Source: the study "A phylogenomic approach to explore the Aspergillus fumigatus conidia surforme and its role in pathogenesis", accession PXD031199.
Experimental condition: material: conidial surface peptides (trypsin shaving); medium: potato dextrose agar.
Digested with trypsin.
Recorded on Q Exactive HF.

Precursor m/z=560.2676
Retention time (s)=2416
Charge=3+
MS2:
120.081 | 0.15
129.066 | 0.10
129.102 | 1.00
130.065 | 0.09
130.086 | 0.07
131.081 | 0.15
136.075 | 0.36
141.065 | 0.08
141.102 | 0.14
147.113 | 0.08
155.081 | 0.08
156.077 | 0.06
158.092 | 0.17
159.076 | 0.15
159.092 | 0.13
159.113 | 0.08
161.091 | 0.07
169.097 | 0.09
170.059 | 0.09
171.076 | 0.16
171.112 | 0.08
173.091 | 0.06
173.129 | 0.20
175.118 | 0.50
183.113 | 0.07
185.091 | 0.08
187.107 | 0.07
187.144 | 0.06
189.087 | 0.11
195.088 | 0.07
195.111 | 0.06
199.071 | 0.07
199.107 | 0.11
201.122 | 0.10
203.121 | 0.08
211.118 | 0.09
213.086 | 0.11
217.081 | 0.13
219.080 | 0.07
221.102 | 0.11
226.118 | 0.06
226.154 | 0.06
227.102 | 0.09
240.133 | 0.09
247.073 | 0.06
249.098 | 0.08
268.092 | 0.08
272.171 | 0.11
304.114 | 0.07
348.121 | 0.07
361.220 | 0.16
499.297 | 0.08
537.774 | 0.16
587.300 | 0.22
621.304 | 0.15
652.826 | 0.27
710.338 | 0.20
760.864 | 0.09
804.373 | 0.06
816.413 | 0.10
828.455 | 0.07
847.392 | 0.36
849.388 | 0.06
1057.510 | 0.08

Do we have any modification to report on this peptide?
No, none to report.

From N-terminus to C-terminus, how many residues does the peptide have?
Number of residues: 15.

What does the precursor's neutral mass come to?
1677.781 Da = 3 × (m/z − 1.00728).

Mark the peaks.
175.118 [y1 +R]; 361.220 [y3 +SV]; 621.304 [y5 +ME]; 847.392 [y7 +PE]; 537.774 [y9^2 +AR]; 587.300 [y10^2 +V]; 652.826 [y11^2 +M]; 710.338 [y12^2 +D]; 760.864 [y13^2 +T]; 804.373 [y14^2 +S]; 159.076 [b2 +AS]; 158.092 [y1-17]; 1057.510 [y9-17]; 141.065 [b2-18]; 131.081 [a2]; 304.114 [internal STD]; 348.121 [internal TDM]

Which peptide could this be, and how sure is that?
ASTDMVARPEMESVR
Match probability: 99%

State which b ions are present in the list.
b2.

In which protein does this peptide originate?
Nucleoporin NUP145 (ALT_5567, A0AAN4PLE9, Aspergillus lentulus), residues 862 to 876 (other genes whose proteins hold it: 4).